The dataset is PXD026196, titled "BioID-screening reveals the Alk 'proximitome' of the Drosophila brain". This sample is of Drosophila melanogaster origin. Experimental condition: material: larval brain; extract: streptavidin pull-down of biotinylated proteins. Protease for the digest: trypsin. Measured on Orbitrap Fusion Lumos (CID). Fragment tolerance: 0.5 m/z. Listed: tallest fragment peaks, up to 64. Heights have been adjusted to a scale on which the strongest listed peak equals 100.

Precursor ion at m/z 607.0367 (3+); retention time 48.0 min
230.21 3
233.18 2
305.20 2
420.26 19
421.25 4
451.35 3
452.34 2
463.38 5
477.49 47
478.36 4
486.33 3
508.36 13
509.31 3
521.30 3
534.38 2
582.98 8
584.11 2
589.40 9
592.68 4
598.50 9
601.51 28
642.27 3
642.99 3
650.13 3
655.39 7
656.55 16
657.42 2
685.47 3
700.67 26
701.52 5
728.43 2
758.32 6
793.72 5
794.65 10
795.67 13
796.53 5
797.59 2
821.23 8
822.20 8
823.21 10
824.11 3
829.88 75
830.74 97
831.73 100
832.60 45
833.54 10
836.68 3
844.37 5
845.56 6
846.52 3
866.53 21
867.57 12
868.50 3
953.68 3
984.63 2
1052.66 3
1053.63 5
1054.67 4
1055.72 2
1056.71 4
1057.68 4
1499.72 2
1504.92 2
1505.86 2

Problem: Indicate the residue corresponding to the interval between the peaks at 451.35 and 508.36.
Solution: The gap is 57.01, which matches glycine (G), residue mass 57.02.

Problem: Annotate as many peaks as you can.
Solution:
  451.35 y1 +K[+304.2071]
  508.36 y2 +G
  655.39 y3 +F
  866.53 y5 +PN
  650.13 y6^2 +K[+304.2071]
  700.67 y7^2 +T
  420.26 b1 +[+304.2071]-D
  521.30 b2 +T
  953.68 b3 +K[+304.2071]
  477.49 b3^2
  582.98 b5^2 +PN
  656.55 b6^2 +F
  421.25 b1 M+1
  509.31 y2 M+1
  867.57 y5 M+1

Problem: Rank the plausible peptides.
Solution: {"[+304.2071]-DTK[+304.2071]PNFGK[+304.2071]": "98%"}